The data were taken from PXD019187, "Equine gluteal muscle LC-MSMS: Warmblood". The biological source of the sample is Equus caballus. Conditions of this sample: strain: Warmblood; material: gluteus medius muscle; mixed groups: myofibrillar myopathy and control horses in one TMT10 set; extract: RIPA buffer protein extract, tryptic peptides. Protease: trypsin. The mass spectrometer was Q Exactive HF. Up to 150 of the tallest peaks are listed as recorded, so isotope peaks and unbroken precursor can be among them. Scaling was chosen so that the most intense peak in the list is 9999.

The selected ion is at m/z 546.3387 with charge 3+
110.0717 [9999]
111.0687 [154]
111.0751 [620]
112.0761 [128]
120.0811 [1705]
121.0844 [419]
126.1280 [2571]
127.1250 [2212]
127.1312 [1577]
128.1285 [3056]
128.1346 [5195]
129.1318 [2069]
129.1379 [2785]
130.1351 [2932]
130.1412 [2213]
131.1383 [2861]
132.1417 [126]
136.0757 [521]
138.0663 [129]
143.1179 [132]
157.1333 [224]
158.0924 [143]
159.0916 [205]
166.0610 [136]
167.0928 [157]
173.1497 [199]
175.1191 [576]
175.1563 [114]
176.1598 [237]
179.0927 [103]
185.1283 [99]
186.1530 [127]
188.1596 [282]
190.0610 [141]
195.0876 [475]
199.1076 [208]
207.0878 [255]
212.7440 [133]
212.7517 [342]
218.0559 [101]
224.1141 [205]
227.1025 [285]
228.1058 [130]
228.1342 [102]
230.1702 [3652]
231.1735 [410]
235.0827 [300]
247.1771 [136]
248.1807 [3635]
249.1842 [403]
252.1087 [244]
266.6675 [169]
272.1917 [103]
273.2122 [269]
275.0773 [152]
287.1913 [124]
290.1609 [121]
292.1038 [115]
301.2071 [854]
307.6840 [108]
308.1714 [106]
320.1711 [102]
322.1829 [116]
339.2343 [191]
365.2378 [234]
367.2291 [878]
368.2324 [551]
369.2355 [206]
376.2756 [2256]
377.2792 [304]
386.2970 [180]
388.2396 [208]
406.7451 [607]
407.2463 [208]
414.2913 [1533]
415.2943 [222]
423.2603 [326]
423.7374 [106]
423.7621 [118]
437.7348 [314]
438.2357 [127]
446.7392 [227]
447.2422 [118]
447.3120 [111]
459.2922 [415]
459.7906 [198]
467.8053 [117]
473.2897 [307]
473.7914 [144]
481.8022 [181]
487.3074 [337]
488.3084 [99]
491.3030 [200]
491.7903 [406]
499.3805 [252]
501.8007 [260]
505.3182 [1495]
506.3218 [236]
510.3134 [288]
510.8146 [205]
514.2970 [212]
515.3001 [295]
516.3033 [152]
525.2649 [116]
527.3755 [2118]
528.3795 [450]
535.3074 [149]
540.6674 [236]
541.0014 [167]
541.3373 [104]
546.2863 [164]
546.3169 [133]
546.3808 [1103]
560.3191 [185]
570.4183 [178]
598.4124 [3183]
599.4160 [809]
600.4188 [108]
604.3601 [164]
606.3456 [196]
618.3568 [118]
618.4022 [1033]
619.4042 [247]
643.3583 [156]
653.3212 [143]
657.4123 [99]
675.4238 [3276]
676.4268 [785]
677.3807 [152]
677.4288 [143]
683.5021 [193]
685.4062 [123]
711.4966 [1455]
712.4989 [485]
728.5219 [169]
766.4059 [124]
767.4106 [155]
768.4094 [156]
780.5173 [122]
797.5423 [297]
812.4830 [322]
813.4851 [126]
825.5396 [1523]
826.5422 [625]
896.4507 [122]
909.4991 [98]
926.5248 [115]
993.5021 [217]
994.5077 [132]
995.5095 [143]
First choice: [+229.1629]-ALLALNHGLEK[+229.1629], confident
Mods: a TMT 6/10/11-plex tag on the N-terminus and a TMT 6/10/11-plex tag on K11
Chemical formula: C69[13C]8H131N17[15N]2O19
Calculated mass: 1636.0078 Da
Error: -8.2 ppm
Explained intensity: 76%
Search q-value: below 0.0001
From protein: Stromal interaction molecule 1 (STIM1, A0A9L0SE23)
Location: 719-729
Observed mass: 1635.994 Da
Matched peaks: y1 (376.2756), y2 (505.3182), y3 (618.4022), y4 (675.4238), y5 (812.4830), y5++ (406.7451), y6 (926.5248), b1 (301.2071), b2 (414.2913), b3 (527.3755), b4 (598.4124), b5 (711.4966), b6 (825.5396), b7++ (481.8022), b8++ (510.3134), y2-H2O (487.3074), y4-H2O (657.4123), y6-NH3 (909.4991), b7-NH3++ (473.2897), b8-NH3++ (501.8007), a1 (273.2122), a2 (386.2970), a3 (499.3805), a4 (570.4183), a5 (683.5021), a6 (797.5423), parent-NH3+++ (540.6674), internal LA-CO (157.1333), internal HG-CO (167.0928), internal LA (185.1283), internal HG (195.0876), internal NH-CO (224.1141), internal LN (228.1342), internal NH (252.1087), internal HGL (308.1714), immonium H (110.0717), cleaved tag (230.1702), reporter ion (126.1280), reporter ion (127.1250), reporter ion (127.1312), reporter ion (128.1285), reporter ion (128.1346), reporter ion (129.1318), reporter ion (129.1379), reporter ion (130.1351), reporter ion (130.1412), reporter ion (131.1383), immonium H isotope (111.0751), immonium H 2nd isotope (112.0761), reporter ion isotope (132.1417), cleaved tag isotope (231.1735), y1 isotope (377.2792), y5++ isotope (407.2463), b2 isotope (415.2943), b7-NH3++ isotope (473.7914), y2-H2O isotope (488.3084), y2 isotope (506.3218), b8++ isotope (510.8146), b3 isotope (528.3795), parent-NH3+++ isotope (541.0014), parent-NH3+++ 2nd isotope (541.3373), b4 isotope (599.4160), b4 2nd isotope (600.4188), y3 isotope (619.4042), y4 isotope (676.4268), y4 2nd isotope (677.4288), b5 isotope (712.4989), y5 isotope (813.4851), b6 isotope (826.5422)